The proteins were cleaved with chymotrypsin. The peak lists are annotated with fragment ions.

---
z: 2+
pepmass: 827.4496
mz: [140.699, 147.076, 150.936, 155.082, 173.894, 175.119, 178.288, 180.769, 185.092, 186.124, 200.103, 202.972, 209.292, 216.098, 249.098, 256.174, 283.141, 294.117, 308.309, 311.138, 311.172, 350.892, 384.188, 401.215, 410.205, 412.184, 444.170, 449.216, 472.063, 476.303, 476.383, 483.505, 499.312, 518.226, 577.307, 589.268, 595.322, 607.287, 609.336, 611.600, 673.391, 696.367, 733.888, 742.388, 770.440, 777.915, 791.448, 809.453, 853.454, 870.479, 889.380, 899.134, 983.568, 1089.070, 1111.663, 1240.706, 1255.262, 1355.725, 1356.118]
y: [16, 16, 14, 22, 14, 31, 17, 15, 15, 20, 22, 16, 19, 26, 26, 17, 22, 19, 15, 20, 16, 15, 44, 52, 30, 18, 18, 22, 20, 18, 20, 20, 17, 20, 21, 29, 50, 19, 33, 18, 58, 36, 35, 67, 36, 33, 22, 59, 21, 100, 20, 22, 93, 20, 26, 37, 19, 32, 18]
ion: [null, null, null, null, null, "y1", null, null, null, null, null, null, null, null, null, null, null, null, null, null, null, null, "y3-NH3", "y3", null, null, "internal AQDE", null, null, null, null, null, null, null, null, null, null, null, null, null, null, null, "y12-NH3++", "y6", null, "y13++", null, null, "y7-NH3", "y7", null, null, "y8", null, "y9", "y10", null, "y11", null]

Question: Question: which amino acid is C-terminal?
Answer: R, that is, arginine.

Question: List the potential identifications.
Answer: VAQDEKLKNNLPER (very high)

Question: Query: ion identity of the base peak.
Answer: The annotation at m/z 870.479 is y7, which stands for the last 7 residues (KNNLPER), charge 1+.

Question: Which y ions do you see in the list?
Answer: y1, y3, y6, y7, y8, y9, y10, y11 and y13.

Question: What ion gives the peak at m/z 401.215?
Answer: m/z 401.215: y3, the last 3 residues (PER), charge 1+.